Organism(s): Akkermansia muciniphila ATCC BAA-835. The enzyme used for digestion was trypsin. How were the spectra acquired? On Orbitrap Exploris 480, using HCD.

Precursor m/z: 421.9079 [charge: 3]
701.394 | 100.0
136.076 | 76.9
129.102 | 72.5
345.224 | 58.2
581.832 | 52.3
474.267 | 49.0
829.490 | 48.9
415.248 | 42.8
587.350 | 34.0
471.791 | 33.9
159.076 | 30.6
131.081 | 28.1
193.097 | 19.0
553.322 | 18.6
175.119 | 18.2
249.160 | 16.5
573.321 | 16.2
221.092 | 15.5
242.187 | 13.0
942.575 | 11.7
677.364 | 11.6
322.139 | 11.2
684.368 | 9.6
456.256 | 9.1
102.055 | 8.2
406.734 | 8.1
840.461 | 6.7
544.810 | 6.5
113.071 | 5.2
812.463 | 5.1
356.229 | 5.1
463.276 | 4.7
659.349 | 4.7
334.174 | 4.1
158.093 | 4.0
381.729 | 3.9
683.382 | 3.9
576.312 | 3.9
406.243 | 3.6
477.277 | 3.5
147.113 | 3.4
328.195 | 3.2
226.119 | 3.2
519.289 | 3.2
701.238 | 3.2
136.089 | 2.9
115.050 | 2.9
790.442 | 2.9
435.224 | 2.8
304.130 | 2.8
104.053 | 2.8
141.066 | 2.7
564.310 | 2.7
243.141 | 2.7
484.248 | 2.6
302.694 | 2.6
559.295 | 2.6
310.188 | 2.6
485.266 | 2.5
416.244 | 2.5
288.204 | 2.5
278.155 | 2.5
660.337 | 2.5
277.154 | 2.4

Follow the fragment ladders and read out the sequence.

The precursor at m/z 421.9079 with charge 3+ has a neutral mass of 1262.702 Da.

Take water plus a proton (19.018) as the start and read the y series from the C-terminus:
y1 175.119: +156.101 = R
y2 288.204: +113.085 = L/I
y3 345.224: +57.020 = G
y4 474.267: +129.043 = E
y5 587.350: +113.083 = L/I
y6 701.394: +114.044 = N
y7 829.490: +128.096 = K
y8 942.575: +113.085 = L/I
Last y ion to whole peptide (MH+): 321.13 = a stretch of undetermined residues

Reading from the N-terminal end, the b series starts at a proton (1.007):
b2 159.076: +158.069 = a gap that could be A + S, or G + T
b3 322.139: +163.063 = Y
b4 435.224: +113.085 = L/I
b6 677.364: +242.140 = a gap that could be E + L/I, or K + N
b7 790.442: +113.078 = L/I

So far the sequence reads <158.069>YLKNLEGLR, with masses in place of the unread parts. Mass does not tell L from I, so L stands for either.

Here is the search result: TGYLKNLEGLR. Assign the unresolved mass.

158.069 Da is TG, whose residues add up to 158.069.
Total: 1262.698 Da calculated, 1262.702 Da from the precursor.

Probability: 99%
Fragment assignments: 102.055 = immonium E, 131.081 = a2, 136.076 = immonium Y, 141.066 = b2-H2O, 158.093 = y1-NH3, 159.076 = b2, 175.119 = y1, 193.097 = int(GY-CO), 221.092 = int(GY), 242.187 = int(LK), 249.160 = int(YL-CO), 277.154 = int(YL), 288.204 = y2, 304.130 = b3-H2O, 322.139 = b3, 328.195 = y3-NH3, 334.174 = int(GYL), 345.224 = y3, 356.229 = int(LKN), 406.243 = y7-H2O²⁺, 406.734 = y7-NH3²⁺, 415.248 = y7²⁺, 435.224 = b4, 456.256 = y4-H2O, 463.276 = y8-NH3²⁺, 471.791 = y8²⁺, 474.267 = y4, 544.810 = y9-NH3²⁺, 553.322 = y9²⁺, 573.321 = y10-NH3²⁺, 581.832 = y10²⁺, 587.350 = y5, 659.349 = b6-H2O, 660.337 = b6-NH3, 677.364 = b6, 683.382 = y6-H2O, 684.368 = y6-NH3, 701.394 = y6, 790.442 = b7, 812.463 = y7-NH3, 829.490 = y7, 942.575 = y8